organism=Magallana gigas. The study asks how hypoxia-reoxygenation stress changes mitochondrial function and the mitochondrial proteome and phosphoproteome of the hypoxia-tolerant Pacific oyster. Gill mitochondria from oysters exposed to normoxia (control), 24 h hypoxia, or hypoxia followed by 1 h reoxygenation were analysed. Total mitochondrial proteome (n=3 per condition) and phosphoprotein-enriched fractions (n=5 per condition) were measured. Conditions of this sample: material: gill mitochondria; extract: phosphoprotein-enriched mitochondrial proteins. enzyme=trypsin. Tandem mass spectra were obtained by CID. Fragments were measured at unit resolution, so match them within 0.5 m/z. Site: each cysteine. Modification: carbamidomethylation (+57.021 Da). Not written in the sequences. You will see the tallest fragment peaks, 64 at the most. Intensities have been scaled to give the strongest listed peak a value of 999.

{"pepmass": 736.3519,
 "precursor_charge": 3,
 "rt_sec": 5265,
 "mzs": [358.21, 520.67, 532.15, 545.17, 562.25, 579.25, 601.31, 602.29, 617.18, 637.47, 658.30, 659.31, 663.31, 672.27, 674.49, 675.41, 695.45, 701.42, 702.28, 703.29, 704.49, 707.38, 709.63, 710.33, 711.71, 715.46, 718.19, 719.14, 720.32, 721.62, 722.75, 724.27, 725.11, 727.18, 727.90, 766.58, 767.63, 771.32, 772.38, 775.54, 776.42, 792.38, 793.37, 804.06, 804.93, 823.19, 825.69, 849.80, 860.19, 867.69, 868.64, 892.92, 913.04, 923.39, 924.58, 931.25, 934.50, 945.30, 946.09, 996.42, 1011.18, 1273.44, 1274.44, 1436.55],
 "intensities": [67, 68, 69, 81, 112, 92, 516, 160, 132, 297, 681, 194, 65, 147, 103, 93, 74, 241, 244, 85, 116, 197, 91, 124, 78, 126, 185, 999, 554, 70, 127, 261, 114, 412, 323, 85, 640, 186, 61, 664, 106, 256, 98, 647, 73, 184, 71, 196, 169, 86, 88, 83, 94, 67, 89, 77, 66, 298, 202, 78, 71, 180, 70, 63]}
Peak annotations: 532.15 y10^2+, 545.17 b10^2+, 601.31 y5, 602.29 y5 iso1, 617.18 y12^2+ or y18-18^3+, 637.47 b13^2+, 658.30 y6, 659.31 y6 iso1, 674.49 y13^2+, 719.14 b14^2+, 724.27 y14^2+, 771.32 y7, 775.54 b15^2+, 804.06 b16^2+, 860.19 b8, 934.50 y8, 1273.44 b13, 1274.44 b13 iso1, 1436.55 b14
Putative peptide: (pyro)-QTQEHGPVDLGGAYIGPSQNR
Estimated probability: 99%
PTMs: cyclisation to pyroglutamate on the N-terminus | Theoretical neutral mass: 2206.0403 Da | Error: -2.9 ppm | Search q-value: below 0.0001 | Residues the ladder does not order: Q1-P7, D9-L10, G12-A13, P17-R21